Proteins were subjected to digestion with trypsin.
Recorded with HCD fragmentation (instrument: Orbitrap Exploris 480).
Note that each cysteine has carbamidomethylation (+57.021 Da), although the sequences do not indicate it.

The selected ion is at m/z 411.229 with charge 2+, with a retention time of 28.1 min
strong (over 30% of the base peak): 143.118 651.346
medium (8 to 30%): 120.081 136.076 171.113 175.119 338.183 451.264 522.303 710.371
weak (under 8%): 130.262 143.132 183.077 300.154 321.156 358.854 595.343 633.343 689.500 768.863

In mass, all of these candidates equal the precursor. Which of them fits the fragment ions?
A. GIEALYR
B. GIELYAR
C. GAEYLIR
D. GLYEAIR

GIEALYR, option A. Count the b and y ions that match: 7 for A, 5 for B, 1 for C and 3 for D.

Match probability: 0.99
Matched peaks:
ion	m/z
immonium Y	136.08
a2	143.12
b2	171.11
y1	175.12
b3	300.15
y2-NH3	321.16
y2	338.18
y3	451.26
y4	522.30
y5	651.35